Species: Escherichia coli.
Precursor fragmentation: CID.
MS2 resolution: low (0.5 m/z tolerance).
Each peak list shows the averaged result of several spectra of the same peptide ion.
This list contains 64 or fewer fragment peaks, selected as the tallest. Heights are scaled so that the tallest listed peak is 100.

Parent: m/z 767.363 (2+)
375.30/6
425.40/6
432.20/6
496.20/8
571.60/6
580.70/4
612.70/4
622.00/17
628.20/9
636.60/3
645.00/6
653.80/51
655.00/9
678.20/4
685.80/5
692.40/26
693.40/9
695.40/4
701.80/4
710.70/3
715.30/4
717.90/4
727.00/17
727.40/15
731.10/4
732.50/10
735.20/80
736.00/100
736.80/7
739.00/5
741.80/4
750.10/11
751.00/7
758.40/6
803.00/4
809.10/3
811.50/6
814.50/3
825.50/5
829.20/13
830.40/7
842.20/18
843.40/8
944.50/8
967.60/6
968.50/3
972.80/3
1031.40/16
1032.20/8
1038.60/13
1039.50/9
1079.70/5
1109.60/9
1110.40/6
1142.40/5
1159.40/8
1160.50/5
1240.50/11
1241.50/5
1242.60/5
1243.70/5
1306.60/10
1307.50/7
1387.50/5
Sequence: NIFQSDHPVAMM[Oxidation]K
Match confidence: 0.80
Lower-ranked matches: NIFQSDHPVAM[Oxidation]MK (confidence 0.15)
The doubt is over which residue is modified.
From protein: 3-hydroxy-5-phosphonooxypentane-2,4-dione thiolase (lsrF, P76143)
Peak identities, taking the likeliest candidate:
b(3): 375.30
y(4): 496.20
y(11)^2+: 653.80
y(6): 692.40
y(6) 13C: 693.40
precursor-H2O^2+: 758.40
y(7): 829.20
b(7): 842.20
y(8): 944.50
y(9): 1031.40
b(9): 1038.60
b(9) 13C: 1039.50
b(10): 1109.60
b(10) 13C: 1110.40
y(10)-NH3: 1142.40
y(10): 1159.40
y(10) 13C: 1160.50
b(11): 1240.50
b(11) 13C: 1241.50
y(11): 1306.60
y(11) 13C: 1307.50
b(12): 1387.50